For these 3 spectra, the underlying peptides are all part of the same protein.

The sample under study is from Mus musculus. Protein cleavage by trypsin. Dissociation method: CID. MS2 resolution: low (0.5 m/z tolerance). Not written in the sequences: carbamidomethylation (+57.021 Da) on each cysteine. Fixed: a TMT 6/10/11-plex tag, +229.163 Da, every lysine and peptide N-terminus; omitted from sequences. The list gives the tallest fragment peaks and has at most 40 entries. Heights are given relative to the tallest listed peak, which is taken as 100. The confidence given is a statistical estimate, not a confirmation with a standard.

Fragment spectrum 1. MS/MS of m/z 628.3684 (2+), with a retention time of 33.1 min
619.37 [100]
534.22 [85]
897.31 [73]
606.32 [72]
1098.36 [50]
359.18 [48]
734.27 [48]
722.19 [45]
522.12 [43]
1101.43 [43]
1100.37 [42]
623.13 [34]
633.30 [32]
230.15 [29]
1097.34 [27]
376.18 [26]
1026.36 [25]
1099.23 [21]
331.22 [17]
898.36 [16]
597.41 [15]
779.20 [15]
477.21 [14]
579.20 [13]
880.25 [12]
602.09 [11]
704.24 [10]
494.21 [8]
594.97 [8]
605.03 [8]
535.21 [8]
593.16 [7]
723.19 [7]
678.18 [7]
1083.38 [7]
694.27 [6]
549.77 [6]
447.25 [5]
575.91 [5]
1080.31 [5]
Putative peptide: EYTVGTK
P(correct): 0.99
Marked peaks: a1 = 331.22; b1 = 359.18; y1 = 376.18; y2 = 477.21; a2 = 494.21; b2 = 522.12; y3 = 534.22; y3 isotope = 535.21; a3 = 594.97; b3-18 = 605.03; prec-18^2 = 619.37; b3 = 623.13; y4 = 633.30; a4 = 694.27; b4-18 = 704.24; b4 = 722.19; b4 isotope = 723.19; y5 = 734.27; b5 = 779.20; b6 = 880.25; y6 = 897.31; y6 isotope = 898.36

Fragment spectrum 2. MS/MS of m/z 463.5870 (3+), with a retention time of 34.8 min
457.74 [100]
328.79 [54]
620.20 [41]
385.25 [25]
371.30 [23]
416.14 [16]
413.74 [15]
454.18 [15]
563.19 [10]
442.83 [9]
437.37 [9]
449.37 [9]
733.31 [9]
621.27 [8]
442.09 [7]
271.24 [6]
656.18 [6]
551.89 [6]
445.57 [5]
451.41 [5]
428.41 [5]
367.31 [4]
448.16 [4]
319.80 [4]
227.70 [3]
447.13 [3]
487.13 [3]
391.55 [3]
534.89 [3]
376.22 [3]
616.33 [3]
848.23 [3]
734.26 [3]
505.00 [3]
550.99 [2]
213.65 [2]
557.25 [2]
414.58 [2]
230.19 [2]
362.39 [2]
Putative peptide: SHSDIGFQLR
P(correct): 0.99
Marked peaks: b4^2 = 328.79; y6^2 = 367.31; b5^2 = 385.25; b6^2 = 413.74; y3 = 416.14; b2 = 454.18; prec-18^3 = 457.74; b7^2 = 487.13; y4 = 563.19; y5 = 620.20; y5 isotope = 621.27; b4 = 656.18; y6 = 733.31; y6 isotope = 734.26

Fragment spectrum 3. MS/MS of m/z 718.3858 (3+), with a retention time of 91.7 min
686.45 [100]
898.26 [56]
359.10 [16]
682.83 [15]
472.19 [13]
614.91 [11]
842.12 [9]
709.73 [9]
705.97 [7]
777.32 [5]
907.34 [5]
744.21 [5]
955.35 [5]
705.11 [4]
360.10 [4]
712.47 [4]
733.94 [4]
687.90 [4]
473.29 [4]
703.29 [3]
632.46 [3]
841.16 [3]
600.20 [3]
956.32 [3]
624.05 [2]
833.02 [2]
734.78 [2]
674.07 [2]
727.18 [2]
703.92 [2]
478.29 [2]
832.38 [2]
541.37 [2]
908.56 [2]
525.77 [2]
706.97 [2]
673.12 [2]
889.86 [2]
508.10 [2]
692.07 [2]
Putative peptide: DSLSPLIGSFYGSQLPSR
P(correct): 0.99
Marked peaks: y3 = 359.10; y3 isotope = 360.10; y4 = 472.19; y4 isotope = 473.29; y5 = 600.20; b10-18^2 = 614.91; y7-17 = 727.18; b12^2 = 733.94; y7 = 744.21; b13^2 = 777.32; b6 = 842.12; b15^2 = 898.26; y8 = 907.34; b7 = 955.35; b7 isotope = 956.32

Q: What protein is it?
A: CUB and Sushi multiple domains 2 (Csmd2, V9GX34).